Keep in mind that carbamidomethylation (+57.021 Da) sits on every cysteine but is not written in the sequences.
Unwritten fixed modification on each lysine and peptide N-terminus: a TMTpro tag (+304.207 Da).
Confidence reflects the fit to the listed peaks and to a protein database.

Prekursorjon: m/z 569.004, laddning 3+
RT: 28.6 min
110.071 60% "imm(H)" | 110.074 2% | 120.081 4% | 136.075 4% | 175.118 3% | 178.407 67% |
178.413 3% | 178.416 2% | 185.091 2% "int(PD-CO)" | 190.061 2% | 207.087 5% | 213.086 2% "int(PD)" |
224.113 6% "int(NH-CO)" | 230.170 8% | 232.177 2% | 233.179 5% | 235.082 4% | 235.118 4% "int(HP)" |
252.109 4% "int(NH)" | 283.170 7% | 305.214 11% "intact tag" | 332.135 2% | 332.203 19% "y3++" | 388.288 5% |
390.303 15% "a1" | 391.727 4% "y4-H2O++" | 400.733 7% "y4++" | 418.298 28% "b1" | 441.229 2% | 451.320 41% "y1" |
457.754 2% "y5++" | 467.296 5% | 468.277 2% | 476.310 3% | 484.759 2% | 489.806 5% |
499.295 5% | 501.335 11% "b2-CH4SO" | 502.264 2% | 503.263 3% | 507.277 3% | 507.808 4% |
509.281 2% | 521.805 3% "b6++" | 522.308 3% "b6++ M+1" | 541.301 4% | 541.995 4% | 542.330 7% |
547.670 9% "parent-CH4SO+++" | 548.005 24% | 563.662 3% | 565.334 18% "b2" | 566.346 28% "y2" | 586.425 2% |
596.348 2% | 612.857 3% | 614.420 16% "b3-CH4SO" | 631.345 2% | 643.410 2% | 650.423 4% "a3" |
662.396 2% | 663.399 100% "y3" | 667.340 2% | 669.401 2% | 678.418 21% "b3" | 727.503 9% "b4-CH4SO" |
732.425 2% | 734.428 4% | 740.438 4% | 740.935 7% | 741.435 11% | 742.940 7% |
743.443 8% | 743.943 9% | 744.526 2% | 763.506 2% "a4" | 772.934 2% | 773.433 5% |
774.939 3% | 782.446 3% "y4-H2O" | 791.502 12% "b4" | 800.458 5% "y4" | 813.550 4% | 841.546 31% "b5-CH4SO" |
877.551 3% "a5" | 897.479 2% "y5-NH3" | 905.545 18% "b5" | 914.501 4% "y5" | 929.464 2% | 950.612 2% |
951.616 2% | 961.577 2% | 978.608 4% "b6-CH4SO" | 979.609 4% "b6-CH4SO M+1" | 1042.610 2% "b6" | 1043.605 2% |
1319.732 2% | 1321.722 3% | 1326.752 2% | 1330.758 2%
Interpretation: IM(ox)LLNHPDK
Chance of being right: 99%
Alternative assignments: none close
Modified residues: oxidation on M2; Chemical formula: C64[13C]14H131N15[15N]4O20S; Species: Homo sapiens; Observed mass: 1703.990 Da

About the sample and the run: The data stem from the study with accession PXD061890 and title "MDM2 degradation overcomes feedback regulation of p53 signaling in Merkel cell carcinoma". Derived from Homo sapiens. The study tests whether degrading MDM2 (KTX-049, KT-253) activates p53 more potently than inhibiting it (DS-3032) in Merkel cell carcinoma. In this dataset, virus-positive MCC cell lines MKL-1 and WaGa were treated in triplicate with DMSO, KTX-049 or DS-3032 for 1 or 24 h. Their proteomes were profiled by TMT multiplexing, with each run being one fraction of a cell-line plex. The protein sample was treated with trypsin for digestion. How were the spectra acquired? On Orbitrap Fusion Lumos, using HCD.